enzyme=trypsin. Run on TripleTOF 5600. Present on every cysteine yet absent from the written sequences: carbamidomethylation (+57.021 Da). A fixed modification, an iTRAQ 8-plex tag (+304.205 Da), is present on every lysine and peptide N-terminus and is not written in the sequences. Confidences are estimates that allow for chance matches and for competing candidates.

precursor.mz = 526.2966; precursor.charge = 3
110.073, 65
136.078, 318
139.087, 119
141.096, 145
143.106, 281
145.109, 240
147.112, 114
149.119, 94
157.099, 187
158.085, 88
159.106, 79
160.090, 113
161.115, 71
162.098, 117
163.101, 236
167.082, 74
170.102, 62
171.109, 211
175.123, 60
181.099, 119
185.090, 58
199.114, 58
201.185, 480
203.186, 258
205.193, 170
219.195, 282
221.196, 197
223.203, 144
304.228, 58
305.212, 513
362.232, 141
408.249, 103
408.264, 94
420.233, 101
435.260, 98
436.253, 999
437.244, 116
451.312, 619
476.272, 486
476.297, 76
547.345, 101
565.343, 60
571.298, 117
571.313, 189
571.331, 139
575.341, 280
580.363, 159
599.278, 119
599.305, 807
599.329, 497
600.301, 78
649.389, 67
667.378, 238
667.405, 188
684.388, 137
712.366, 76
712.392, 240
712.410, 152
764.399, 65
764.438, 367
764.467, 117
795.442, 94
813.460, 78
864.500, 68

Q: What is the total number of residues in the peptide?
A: 8 amino acid residues.

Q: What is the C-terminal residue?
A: Lysine (K)

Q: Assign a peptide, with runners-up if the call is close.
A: MYLTPSEK
Estimated confidence: almost certain, 99%

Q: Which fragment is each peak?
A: y1 451.312, y2 580.363, y3 667.405, y4 764.438, y7 2+ 571.331, b1 436.253, b2 599.305, b3 712.392, b4 813.460, y3-H2O 649.389, b4-H2O 795.442, a1 408.264, a2 571.313, immonium Y 136.078, tag ion 305.212

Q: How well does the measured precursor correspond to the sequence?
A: The computed m/z is 526.3003; the error is therefore -7.1 ppm.